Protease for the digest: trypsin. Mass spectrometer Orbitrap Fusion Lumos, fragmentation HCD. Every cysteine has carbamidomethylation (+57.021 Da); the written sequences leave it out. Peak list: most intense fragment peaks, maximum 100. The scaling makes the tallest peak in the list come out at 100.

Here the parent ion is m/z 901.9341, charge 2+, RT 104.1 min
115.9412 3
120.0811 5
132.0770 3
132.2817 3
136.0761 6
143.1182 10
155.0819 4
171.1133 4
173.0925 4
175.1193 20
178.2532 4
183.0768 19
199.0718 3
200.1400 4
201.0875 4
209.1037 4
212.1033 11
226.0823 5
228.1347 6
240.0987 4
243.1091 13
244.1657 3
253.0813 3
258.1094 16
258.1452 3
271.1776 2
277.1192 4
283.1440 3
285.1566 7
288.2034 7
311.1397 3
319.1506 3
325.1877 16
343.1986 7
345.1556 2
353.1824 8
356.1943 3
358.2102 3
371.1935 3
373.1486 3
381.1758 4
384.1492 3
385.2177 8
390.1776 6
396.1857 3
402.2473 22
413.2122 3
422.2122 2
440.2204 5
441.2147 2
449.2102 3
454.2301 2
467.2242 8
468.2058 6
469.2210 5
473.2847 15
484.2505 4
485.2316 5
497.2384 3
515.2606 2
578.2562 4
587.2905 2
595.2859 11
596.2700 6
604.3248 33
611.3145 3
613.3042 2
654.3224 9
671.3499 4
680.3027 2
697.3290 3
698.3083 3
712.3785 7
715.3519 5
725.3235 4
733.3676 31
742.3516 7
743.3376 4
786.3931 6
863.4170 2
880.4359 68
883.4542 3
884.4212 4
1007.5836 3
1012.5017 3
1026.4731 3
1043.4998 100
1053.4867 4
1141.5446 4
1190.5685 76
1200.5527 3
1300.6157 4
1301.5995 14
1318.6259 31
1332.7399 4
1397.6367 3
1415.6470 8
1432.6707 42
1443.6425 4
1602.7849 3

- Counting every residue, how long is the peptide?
  15 amino acid residues.

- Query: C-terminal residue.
  Arginine, R.

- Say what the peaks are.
  F immonium (120.0811), Y immonium (136.0761), a2 (173.0925), y1 (175.1193), b2-H2O (183.0768), int(LN-CO) (200.1400), b2 (201.0875), int(LN) (228.1347), b3-H2O (240.0987), int(NQ) (243.1091), b3 (258.1094), y2-NH3 (271.1776), int(FE) (277.1192), int(FY-CO) (283.1440), int(GLN) (285.1566), y2 (288.2034), int(FY) (311.1397), a4 (343.1986), b4-H2O (353.1824), int(LNQ) (356.1943), b4 (371.1935), y3-NH3 (385.2177), int(NQF) (390.1776), y3 (402.2473), int(GLNQ) (413.2122), b5-H2O (467.2242), b5-NH3 (468.2058), y4 (473.2847), b5 (485.2316), b6-H2O (595.2859), b6-NH3 (596.2700), y5 (604.3248), y6-H2O (715.3519), y6 (733.3676), b7-H2O (742.3516), b7-NH3 (743.3376), y7-NH3 (863.4170), y7 (880.4359), y8-NH3 (1026.4731), y8 (1043.4998), y9 (1190.5685), y10-H2O (1300.6157), y10-NH3 (1301.5995), y10 (1318.6259), y11-NH3 (1415.6470), y11 (1432.6707), y13 (1602.7849)

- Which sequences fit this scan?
  EAGLNQFYFEMANIR
Posterior probability: 99%
Likely co-fragmented peptide: LGVDYIEGGWPWANPK (2+, m/z 901.45): b2 (171.1133), y2 (244.1657), y3 (358.2102), y6 (712.3785), y9 (1012.5017), y10 (1141.5446)